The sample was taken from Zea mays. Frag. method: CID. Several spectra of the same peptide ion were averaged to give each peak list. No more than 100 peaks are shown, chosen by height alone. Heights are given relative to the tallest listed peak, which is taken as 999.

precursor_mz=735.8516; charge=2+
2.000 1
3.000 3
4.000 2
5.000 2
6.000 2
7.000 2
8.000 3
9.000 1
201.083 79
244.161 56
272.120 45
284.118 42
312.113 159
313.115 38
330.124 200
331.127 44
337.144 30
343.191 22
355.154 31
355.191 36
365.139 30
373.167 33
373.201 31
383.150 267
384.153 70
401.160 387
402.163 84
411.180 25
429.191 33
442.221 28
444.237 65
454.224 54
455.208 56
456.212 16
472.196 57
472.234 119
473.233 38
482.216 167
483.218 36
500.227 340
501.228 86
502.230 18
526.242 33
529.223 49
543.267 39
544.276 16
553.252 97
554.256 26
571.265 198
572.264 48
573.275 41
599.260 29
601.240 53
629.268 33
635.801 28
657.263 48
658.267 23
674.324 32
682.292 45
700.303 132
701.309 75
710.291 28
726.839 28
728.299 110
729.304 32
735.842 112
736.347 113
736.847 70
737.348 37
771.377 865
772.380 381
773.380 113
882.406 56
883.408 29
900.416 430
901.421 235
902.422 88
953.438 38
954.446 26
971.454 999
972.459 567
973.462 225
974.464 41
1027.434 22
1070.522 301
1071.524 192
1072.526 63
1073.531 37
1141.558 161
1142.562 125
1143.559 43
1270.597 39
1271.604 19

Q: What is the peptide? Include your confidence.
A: EAEAVAEPTEAEPK
Conf.: 0.99

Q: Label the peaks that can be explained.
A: 244.161 (y(2)), 373.201 (y(3)), 444.237 (y(4)), 573.275 (y(5)), 674.324 (y(6)), 771.377 (y(7)), 900.416 (y(8)), 971.454 (y(9)), 1070.522 (y(10)), 1141.558 (y(11)), 1270.597 (y(12)), 635.801 (y(12)^2+), 201.083 (b(2)), 330.124 (b(3)), 401.160 (b(4)), 500.227 (b(5)), 571.265 (b(6)), 700.303 (b(7)), 1027.434 (b(10)), 355.191 (y(3)-H2O), 882.406 (y(8)-H2O), 953.438 (y(9)-H2O), 312.113 (b(3)-H2O), 383.150 (b(4)-H2O), 482.216 (b(5)-H2O), 553.252 (b(6)-H2O), 682.292 (b(7)-H2O), 373.167 (a(4)), 472.234 (a(5)), 543.267 (a(6)), 726.839 (prec-H2O^2+), 735.842 (prec^2+), 272.120 (internal AEA), 313.115 (b(3)-H2O M+1), 331.127 (b(3) M+1), 384.153 (b(4)-H2O M+1), 402.163 (b(4) M+1), 473.233 (a(5) M+1), 483.218 (b(5)-H2O M+1), 501.228 (b(5) M+1), 502.230 (b(5) M+2), 544.276 (a(6) M+1), 554.256 (b(6)-H2O M+1), 572.264 (b(6) M+1), 701.309 (b(7) M+1), 736.347 (prec^2+ M+1), 736.847 (prec^2+ M+2), 737.348 (prec^2+ M+3), 772.380 (y(7) M+1), 773.380 (y(7) M+2), 883.408 (y(8)-H2O M+1), 901.421 (y(8) M+1), 902.422 (y(8) M+2), 954.446 (y(9)-H2O M+1), 972.459 (y(9) M+1), 973.462 (y(9) M+2), 974.464 (y(9) M+3), 1071.524 (y(10) M+1), 1072.526 (y(10) M+2), 1073.531 (y(10) M+3), 1142.562 (y(11) M+1), 1143.559 (y(11) M+2), 1271.604 (y(12) M+1)

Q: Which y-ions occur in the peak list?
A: y2, y3, y4, y5, y6, y7, y8, y9, y10, y11 and y12.

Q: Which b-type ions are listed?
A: b2, b3, b4, b5, b6, b7 and b10.

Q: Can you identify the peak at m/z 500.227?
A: m/z 500.227 is labelled b(5), which refers to the first 5 residues (EAEAV), charge 1+.